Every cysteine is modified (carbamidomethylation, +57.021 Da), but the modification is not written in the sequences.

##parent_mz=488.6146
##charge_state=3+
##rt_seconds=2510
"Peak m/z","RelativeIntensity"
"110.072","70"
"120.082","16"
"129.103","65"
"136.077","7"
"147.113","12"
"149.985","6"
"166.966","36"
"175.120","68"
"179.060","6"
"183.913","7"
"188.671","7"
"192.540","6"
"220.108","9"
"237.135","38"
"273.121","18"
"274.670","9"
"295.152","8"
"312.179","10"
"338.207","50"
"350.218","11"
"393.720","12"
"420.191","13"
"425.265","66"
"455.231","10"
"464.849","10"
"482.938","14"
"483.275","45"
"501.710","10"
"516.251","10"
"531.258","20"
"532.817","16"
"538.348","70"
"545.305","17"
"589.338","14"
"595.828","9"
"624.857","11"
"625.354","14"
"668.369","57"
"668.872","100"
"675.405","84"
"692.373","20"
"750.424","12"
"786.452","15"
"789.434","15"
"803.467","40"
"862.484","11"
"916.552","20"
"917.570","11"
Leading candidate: KSANFLQHLLHR
Match probability: 0.99
Formula: C66H106N22O16 | Calculated mass: 1462.8157 Da | Error: +4.3 ppm | Matched intensity: 59% | Protein: E3 ubiquitin-protein ligase RNF166 (RNF166, Q96A37) | Position in protein: 196-207 | Measured neutral mass: 1462.822 Da | Residues the ladder does not order: N4-F5
Identified fragments: 110.072 immonium H | 120.082 immonium F | 175.120 y1 | 273.121 int(SAN) | 295.152 y2-NH3 | 312.179 y2 | 338.207 y5++ | 393.720 y6-NH3++ | 420.191 int(SANF) | 425.265 y3 | 455.231 b8-NH3++ | 482.938 precursor-NH3+++ | 531.258 b5-NH3 | 538.348 y4 | 589.338 y9++ | 624.857 y10++ | 625.354 y10++ iso1 | 668.369 y11++ | 675.405 y5 | 786.452 y6-NH3 | 789.434 b7 | 803.467 y6 | 916.552 y7

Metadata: The biological material was derived from Homo sapiens. Precursor fragmentation: HCD.